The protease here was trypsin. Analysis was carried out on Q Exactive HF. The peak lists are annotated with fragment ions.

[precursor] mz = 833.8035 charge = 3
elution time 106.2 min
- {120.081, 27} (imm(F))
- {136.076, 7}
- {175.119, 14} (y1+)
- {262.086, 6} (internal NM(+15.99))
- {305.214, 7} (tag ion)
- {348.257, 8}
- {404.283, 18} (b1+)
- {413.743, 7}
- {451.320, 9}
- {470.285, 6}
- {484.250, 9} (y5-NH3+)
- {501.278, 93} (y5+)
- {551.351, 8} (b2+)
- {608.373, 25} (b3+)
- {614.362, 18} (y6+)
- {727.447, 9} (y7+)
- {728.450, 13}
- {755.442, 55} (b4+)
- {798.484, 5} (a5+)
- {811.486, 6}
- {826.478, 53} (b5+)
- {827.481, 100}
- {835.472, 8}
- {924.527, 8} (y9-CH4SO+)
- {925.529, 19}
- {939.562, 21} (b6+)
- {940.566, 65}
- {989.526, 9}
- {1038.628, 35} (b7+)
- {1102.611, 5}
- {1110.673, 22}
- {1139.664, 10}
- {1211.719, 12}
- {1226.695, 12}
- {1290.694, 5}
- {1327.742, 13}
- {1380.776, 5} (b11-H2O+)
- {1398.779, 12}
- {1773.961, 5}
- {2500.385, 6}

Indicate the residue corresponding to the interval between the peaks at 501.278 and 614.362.
Subtraction gives 113.084, which matches the residue mass of leucine or isoleucine (L/I) (113.084).

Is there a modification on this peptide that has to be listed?
Yes, this peptide has a TMTpro tag on the N-terminus and oxidation on M14.

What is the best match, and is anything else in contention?
(+304.21)-VFGFAIVATSTLNM(+15.99)LIPSAAR [0.99]

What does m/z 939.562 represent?
The ion at m/z 939.562 is b6+, corresponding to the first 6 residues (VFGFAI), charge 1+.